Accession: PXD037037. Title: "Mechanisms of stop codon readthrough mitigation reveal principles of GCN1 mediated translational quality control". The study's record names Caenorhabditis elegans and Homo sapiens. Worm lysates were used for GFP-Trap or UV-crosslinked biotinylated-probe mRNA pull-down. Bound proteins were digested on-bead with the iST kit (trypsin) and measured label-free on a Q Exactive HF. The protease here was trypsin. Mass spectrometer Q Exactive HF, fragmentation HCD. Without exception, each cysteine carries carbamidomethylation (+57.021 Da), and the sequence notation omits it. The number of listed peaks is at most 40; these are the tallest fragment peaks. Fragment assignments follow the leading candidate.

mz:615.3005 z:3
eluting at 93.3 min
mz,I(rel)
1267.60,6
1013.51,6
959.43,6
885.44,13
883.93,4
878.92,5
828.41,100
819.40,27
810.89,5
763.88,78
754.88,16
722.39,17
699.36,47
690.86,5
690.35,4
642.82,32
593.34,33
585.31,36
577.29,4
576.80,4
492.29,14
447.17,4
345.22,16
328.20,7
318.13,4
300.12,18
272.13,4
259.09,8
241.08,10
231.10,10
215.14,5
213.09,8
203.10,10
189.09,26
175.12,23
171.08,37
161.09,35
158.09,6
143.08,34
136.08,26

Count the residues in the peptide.
It contains 15 residues.

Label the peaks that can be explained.
175.12 (y1 +R), 345.22 (y3 +GL), 492.29 (y4 +F), 593.34 (y5 +T), 722.39 (y6 +E), 885.44 (y7 +Y), 1013.51 (y8 +Q), 585.31 (y9²⁺ +R), 642.82 (y10²⁺ +D), 699.36 (y11²⁺ +I), 763.88 (y12²⁺ +E), 828.41 (y13²⁺ +E), 878.92 (y14²⁺ +T), 189.09 (b2 +ST), 318.13 (b3 +E), 447.17 (b4 +E), 158.09 (y1-NH3), 328.20 (y3-NH3), 576.80 (y9-NH3²⁺), 1267.60 (y10-NH3), 690.35 (y11-H2O²⁺), 690.86 (y11-NH3²⁺), 754.88 (y12-H2O²⁺), 819.40 (y13-H2O²⁺), 171.08 (b2-H2O), 300.12 (b3-H2O), 161.09 (a2), 203.10 (internal-TE-CO), 213.09 (internal-TE-H2O), 231.10 (internal-TE), 241.08 (internal-EE-H2O), 259.09 (internal-EE), 136.08 (imm(Y))

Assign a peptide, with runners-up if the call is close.
STEEIDRQYETFGLR
Probability: 0.99
Alternative assignments: none found

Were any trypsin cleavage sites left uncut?
Yes, 1; the enzyme did not cut after R7.